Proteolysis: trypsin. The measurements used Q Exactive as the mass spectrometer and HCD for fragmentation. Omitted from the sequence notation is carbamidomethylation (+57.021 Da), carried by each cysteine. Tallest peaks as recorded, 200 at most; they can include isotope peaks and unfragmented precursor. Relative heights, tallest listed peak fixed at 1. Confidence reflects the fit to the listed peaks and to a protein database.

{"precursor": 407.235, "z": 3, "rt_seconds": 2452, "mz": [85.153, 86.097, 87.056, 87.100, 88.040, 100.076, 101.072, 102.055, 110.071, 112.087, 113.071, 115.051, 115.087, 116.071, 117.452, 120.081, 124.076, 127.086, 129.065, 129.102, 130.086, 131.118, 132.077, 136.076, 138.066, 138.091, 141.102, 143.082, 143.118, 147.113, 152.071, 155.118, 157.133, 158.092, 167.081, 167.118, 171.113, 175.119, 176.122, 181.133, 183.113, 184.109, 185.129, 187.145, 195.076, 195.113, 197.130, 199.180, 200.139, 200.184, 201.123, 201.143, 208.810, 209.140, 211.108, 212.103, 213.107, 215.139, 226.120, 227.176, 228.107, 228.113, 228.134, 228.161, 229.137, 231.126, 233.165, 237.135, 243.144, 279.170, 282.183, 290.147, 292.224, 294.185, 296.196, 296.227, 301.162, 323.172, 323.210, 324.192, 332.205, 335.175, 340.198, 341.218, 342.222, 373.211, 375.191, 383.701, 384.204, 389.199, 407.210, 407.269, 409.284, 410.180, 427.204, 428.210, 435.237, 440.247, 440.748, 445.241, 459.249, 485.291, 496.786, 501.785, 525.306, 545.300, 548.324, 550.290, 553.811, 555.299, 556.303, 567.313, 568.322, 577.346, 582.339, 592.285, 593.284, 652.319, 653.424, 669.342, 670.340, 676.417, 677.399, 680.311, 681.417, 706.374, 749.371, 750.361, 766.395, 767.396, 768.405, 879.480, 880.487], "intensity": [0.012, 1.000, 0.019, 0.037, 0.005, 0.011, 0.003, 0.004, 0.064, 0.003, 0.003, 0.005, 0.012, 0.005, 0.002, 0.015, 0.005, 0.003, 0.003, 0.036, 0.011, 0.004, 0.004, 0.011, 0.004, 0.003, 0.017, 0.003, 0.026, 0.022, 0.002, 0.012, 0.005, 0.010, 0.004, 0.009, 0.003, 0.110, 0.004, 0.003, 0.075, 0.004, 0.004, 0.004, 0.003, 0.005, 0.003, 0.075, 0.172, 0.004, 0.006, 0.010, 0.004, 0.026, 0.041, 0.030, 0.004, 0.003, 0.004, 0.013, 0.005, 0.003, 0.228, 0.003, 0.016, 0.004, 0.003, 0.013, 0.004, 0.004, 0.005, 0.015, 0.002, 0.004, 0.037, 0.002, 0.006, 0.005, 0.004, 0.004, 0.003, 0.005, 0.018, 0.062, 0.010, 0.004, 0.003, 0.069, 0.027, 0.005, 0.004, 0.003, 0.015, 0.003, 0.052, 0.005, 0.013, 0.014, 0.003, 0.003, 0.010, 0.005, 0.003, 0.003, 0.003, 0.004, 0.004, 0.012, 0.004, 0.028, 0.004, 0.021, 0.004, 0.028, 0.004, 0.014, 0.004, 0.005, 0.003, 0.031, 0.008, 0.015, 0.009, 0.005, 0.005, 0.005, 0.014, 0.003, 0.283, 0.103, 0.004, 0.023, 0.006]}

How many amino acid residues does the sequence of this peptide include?
Number of residues: 10.

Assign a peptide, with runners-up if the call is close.
INLIPNKHDR
Reliability: 0.99

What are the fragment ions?
immonium L/I (86.097) | immonium N (87.056) | immonium L/I 13C (87.100) | immonium D (88.040) | immonium H (110.071) | immonium R-NH3 (112.087) | y_1-NH3 (158.092) | y_1 (175.119) | y_1 13C (176.122) | internal PN-CO (184.109) | internal LI-CO (199.180) | a_2 (200.139) | internal LI-CO 13C (200.184) | a_2 13C (201.143) | b_2-NH3 (211.108) | internal PN (212.103) | internal PN 13C (213.107) | internal LI (227.176) | b_2 (228.134) | b_2 13C (229.137) | internal NK (243.144) | y_2 (290.147) | b_3-H2O (323.210) | b_3-NH3 (324.192) | y_5²⁺ (335.175) | internal PNK (340.198) | b_3 (341.218) | b_3 13C (342.222) | y_6-NH3²⁺ (375.191) | y_6²⁺ (383.701) | y_6²⁺ 13C (384.204) | y_3-NH3 (410.180) | y_3 (427.204) | y_3 13C (428.210) | y_7²⁺ (440.247) | y_7²⁺ 13C (440.748) | y_8²⁺ (496.786) | y_9²⁺ (553.811) | y_4 (555.299) | y_4 13C (556.303) | internal PNKHD (592.285) | internal PNKHD 13C (593.284) | y_5-NH3 (652.319) | y_5 (669.342) | y_5 13C (670.340) | y_6-NH3 (749.371) | y_6 (766.395) | y_6 13C (767.396) | y_6 13C2 (768.405) | y_7 (879.480) | y_7 13C (880.487)